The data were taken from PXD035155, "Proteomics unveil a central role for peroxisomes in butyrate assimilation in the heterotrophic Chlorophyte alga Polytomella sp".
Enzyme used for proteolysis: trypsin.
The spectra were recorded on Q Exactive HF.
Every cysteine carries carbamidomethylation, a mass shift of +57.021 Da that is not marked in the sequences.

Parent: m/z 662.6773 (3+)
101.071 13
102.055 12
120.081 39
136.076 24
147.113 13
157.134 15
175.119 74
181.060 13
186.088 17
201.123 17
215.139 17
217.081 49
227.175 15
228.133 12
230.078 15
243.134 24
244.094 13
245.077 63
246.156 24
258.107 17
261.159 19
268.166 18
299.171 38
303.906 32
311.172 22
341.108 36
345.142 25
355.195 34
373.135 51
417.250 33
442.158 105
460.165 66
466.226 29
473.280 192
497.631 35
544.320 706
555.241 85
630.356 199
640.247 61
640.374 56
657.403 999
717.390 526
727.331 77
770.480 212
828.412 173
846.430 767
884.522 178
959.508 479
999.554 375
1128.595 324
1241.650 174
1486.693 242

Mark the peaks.
175.119 y1 +R
246.156 y2 +A
473.280 y4 +NL
544.320 y5 +A
657.403 y6 +L
770.480 y7 +L
884.522 y8 +N
999.554 y9 +D
1128.595 y10 +E
245.077 b2 +DE
373.135 b3 +Q
460.165 b4 +S
640.374 y6-NH3
442.158 b4-H2O
555.241 b5-H2O
727.331 b7-H2O
217.081 a2
345.142 a3
186.088 AN internal
201.123 SI internal
215.139 IT internal
227.175 LL internal
228.133 NL internal
230.078 DN internal
243.134 IE internal
258.107 EQ internal
299.171 LAN internal
101.071 immonium Q
102.055 immonium E

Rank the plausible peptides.
DEQSITAIEDNLLANLAR [confident]

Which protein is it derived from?
MalT-like TPR region domain-containing protein (PPAR00522_LOCUS16851, A0A7S0YML5, Polytomella parva), residues 239 to 256.

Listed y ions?
y1, y2, y4, y5, y6, y7, y8, y9 and y10.

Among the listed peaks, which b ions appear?
b2, b3 and b4.

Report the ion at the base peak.
The signal at m/z 657.403 corresponds to y6, namely the last 6 residues (LANLAR), charge 1+.